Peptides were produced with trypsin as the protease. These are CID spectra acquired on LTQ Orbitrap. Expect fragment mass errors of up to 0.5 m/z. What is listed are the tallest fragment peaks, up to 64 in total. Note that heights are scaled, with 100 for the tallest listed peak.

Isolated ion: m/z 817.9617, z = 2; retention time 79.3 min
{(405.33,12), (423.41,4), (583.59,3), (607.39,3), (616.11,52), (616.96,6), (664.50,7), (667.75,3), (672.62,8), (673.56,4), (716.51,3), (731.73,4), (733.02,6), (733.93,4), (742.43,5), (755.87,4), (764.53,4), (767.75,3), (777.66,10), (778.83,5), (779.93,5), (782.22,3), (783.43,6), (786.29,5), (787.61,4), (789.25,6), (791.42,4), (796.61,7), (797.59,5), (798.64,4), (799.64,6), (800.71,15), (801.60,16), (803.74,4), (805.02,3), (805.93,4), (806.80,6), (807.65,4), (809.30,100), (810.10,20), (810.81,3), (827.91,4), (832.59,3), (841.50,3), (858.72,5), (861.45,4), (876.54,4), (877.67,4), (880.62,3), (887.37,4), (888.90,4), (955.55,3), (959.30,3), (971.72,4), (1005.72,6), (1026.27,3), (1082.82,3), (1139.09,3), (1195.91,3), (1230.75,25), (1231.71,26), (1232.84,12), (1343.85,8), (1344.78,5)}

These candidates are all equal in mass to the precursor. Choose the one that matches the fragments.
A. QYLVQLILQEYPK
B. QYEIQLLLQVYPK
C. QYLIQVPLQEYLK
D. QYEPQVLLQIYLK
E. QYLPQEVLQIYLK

Choice E (QYLPQEVLQIYLK).

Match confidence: near certain, 99%
Interpreted peaks: 405.33 = b3; 423.41 = y3; 616.11 = y10²⁺; 664.50 = y5; 742.43 = b6-NH3; 777.66 = y6; 778.83 = y6 iso1; 809.30 = p-H2O²⁺; 841.50 = b7-NH3; 971.72 = b8; 1005.72 = y8; 1230.75 = y10; 1343.85 = y11; 1344.78 = y11 iso1